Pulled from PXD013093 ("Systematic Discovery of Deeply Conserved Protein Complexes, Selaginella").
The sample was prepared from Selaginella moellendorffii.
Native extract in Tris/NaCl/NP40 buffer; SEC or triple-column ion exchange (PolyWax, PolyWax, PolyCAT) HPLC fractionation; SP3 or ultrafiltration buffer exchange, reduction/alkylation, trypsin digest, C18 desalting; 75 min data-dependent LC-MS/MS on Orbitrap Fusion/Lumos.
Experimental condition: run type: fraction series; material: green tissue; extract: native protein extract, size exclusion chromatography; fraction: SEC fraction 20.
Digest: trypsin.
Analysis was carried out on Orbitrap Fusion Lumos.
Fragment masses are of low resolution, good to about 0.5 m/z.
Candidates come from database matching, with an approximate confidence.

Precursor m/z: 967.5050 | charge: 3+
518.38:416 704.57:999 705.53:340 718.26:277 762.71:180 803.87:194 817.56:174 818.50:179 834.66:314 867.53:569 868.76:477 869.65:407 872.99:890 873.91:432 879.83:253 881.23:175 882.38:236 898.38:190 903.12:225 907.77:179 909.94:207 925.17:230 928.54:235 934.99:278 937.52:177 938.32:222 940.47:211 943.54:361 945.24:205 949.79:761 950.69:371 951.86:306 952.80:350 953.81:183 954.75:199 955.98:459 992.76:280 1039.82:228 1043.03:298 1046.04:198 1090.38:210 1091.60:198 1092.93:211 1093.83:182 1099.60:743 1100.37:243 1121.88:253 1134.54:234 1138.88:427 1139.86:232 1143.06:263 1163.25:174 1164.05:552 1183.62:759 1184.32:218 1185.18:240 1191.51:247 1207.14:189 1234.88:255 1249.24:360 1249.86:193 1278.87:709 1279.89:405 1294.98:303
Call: ALSENGPTVAVVGVTGAVGQEFLSVLDDR, 0.90
Mass error: +0.2 ppm; Explained intensity: 30%
Interpreted peaks:
  704.57 y6
  1278.87 y11
  1138.88 b12
  518.38 y4
  1279.89 y11 isotope
  705.53 y6 isotope
  1294.98 b14
  1043.03 b22 2+
  718.26 b16-H2O 2+
  1143.06 b24 2+
  1121.88 b12-NH3
  882.38 y17 2+
  1139.86 b12 isotope
  1039.82 b11
  940.47 b10
  1090.38 b23-H2O 2+
  762.71 b17 2+
  817.56 y7